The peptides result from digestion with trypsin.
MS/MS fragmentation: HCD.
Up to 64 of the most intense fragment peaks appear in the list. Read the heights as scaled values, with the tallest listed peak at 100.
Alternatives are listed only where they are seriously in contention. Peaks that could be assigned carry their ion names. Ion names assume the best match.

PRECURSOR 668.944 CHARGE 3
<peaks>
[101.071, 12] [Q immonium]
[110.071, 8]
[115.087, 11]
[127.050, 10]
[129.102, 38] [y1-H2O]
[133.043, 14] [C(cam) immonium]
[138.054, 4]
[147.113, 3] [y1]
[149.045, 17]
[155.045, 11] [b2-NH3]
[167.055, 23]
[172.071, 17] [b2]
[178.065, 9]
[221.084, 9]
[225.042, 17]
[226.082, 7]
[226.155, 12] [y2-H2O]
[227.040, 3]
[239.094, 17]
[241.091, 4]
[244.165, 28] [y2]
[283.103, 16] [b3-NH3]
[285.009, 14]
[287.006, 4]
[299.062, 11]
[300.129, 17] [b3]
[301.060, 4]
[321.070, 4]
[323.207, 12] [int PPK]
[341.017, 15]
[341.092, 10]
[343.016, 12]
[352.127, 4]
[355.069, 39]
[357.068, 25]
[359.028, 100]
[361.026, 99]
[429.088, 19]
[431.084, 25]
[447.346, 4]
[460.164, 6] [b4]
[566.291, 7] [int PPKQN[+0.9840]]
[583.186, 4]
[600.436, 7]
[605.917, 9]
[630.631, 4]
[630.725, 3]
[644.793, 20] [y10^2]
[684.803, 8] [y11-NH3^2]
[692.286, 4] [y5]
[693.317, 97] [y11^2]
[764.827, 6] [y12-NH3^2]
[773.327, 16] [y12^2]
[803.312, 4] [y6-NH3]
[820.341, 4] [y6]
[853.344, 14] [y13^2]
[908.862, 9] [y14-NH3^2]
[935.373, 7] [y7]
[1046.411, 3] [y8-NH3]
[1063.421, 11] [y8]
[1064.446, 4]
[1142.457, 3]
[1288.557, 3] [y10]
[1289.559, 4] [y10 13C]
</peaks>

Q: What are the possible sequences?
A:
* GNQC[+57.0215]C[+57.0215]PPKQN[+0.9840]QC[+57.0215]C[+57.0215]QPK [95%]